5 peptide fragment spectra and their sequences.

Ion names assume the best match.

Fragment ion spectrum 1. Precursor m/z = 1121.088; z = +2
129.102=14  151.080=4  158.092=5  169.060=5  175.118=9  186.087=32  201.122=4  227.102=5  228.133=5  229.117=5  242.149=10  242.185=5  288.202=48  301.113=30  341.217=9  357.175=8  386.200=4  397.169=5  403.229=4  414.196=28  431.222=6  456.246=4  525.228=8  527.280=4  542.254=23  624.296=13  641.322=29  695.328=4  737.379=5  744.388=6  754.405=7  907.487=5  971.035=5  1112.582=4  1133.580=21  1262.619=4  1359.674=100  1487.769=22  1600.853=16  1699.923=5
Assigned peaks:
ion	m/z
a2	158.092
b2-NH3	169.060
y1	175.118
b2	186.087
int(DL-CO)	201.122
int(PE)	227.102
int(QV)	228.133
int(DL)	229.117
int(LQ)	242.149
int(LK)	242.185
y2	288.202
b3	301.113
int(LQV)	341.217
int(DLQ)	357.175
y3-NH3	386.200
b4-NH3	397.169
y3	403.229
b4	414.196
int(DLQV)	456.246
b5-NH3	525.228
b5	542.254
b6-NH3	624.296
b6	641.322
y5	695.328
b7-NH3	737.379
y12++	744.388
b7	754.405
y7	907.487
y16++	971.035
parent-NH3++	1112.582
y9	1133.580
y10	1262.619
y11	1359.674
y12	1487.769
y13	1600.853
y14	1699.923
Rank 1: NADLQVLKPEPELVYEDLR (prob. 99%)
Matched intensity: 95%; Bonds covered: 14 of 18; From protein: Polymeric immunoglobulin receptor (PIGR, P01833); Measured neutral mass: 2240.161 Da

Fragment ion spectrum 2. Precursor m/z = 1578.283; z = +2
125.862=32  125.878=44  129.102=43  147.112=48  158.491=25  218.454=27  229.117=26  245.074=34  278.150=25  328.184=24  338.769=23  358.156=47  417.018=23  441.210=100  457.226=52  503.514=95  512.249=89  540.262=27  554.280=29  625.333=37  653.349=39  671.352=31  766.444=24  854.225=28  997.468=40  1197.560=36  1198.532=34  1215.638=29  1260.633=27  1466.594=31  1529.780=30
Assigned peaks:
ion	m/z
y1-H2O	129.102
y1	147.112
int(LD)	229.117
int(DE)	245.074
y2	278.150
b3	328.184
int(LDE)	358.156
y3	441.210
b4	457.226
y4	512.249
y5	625.333
b6-H2O	653.349
b6	671.352
y8	997.468
y10	1197.560
b11	1215.638
Rank 1: VLDELTLSKTDLEMQIESLNEELAYMK (prob. 90%)
Matched intensity: 58%; Bonds covered: 11 of 26; From protein: Keratin, type I cytoskeletal 13 (KRT13, P13646); Measured neutral mass: 3154.551 Da

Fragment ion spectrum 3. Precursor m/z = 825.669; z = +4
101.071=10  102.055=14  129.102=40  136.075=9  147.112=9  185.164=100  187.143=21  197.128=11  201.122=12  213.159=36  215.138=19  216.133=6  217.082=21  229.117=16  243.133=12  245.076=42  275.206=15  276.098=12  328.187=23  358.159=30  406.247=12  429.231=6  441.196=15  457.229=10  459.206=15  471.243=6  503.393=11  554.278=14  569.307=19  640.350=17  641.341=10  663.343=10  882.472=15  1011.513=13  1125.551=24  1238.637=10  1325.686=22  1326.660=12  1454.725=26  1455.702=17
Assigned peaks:
ion	m/z
Imm-Q	101.071
Imm-E	102.055
y1-H2O	129.102
Imm-Y	136.075
y1	147.112
a2	185.164
int(LT-CO)	187.143
int(LT-H2O)	197.128
int(LS)	201.122
b2	213.159
int(LT)	215.138
int(SK)	216.133
int(TD)	217.082
int(LD)	229.117
int(EL)	243.133
int(DE)	245.076
y2	275.206
int(M[+15.9949]Q)	276.098
b3	328.187
int(LDE)	358.159
y3	406.247
a4	429.231
b4	457.229
int(DELT)	459.206
int(LDEL)	471.243
y9-H2O++	554.278
y4	569.307
y5	640.350
y11++	663.343
y7	882.472
y8	1011.513
y9	1125.551
y10	1238.637
y11	1325.686
y12	1454.725
Rank 1: VLDELTLSKTDLEM[+15.9949]QIESLNEELAYMKK (prob. 99%)
Matched intensity: 91%; Bonds covered: 14 of 27; From protein: Keratin, type I cytoskeletal 13 (KRT13, P13646); Measured neutral mass: 3298.647 Da

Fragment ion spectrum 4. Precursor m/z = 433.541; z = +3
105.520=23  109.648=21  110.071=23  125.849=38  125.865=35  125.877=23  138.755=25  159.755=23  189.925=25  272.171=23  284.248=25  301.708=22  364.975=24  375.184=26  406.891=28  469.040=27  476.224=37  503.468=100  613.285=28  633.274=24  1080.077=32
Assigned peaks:
ion	m/z
Imm-H	110.071
y2	272.171
y3	375.184
y4	476.224
y5	613.285
Rank 1: TPLGDTTHTCPR (prob. 90%)
Matched intensity: 22%; Bonds covered: 4 of 11; From protein: Immunoglobulin heavy constant gamma 3 (IGHG3, P01860); Measured neutral mass: 1297.601 Da

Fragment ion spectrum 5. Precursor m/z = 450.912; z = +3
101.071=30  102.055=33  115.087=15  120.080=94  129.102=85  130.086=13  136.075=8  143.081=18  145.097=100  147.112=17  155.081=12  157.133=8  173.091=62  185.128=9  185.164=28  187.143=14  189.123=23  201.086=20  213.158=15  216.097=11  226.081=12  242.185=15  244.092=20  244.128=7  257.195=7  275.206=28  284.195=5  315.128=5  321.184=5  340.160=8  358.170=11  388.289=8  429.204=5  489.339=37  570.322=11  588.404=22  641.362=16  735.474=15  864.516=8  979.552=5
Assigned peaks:
ion	m/z
Imm-E	102.055
int(AA-CO)	115.087
Imm-F	120.080
y1-H2O	129.102
y1-NH3	130.086
int(AA)	143.081
a2	145.097
y1	147.112
b2-H2O	155.081
b2	173.091
int(AE)	201.086
int(EN-CO)	216.097
int(EN-H2O)	226.081
int(LK)	242.185
int(EN)	244.092
b3	244.128
y2-H2O	257.195
y2	275.206
int(AEN)	315.128
y3	388.289
y4	489.339
y5	588.404
y6	735.474
y7	864.516
Rank 1: TAAENEFVTLKK (prob. 99%)
Matched intensity: 77%; Bonds covered: 9 of 11; Measured neutral mass: 1349.714 Da

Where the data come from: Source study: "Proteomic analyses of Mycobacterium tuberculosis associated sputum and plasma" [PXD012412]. The study's record names Mycobacterium tuberculosis and Homo sapiens. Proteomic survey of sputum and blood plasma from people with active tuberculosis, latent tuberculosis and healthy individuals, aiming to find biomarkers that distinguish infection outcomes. Proteins digested by filter-aided sample preparation (FASP) with trypsin; shotgun LC-MS/MS on an Ultimate 3000 nano-LC coupled to a Q Exactive mass spectrometer, data-dependent acquisition. Protease used: trypsin. The instrument was Q Exactive, and the fragmentation method was HCD.